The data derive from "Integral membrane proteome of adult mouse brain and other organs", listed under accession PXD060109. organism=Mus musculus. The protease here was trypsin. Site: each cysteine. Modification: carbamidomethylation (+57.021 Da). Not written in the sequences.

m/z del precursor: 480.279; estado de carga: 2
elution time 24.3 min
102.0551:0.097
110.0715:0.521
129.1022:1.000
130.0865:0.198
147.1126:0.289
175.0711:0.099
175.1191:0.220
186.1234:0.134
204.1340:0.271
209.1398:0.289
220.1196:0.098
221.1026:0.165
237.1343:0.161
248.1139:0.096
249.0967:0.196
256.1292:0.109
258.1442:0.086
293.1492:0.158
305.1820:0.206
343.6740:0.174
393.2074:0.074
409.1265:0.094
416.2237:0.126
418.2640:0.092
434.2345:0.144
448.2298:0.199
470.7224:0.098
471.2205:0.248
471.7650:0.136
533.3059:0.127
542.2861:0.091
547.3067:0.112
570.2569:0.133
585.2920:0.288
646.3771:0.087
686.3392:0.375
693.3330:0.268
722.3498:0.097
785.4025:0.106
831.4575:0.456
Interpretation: KGQVELTGK
ID confidence: confident, 99%
Modifications: none
Monoisotopic mass: 958.5447 Da
Bond coverage: 8 of 8
Source protein: Alkyldihydroxyacetonephosphate synthase, peroxisomal (Agps, Q8C0I1)
Species: Mus musculus
Observed mass: 958.543 Da
Marked peaks: E immonium 102.0551 | y1-H2O 129.1022 | y1-NH3 130.0865 | y1 147.1126 | b2 186.1234 | y2 204.1340 | y3 305.1820 | y4 418.2640 | precursor-NH3^2 471.7650 | b5 542.2861 | y5 547.3067 | y6 646.3771 | y8 831.4575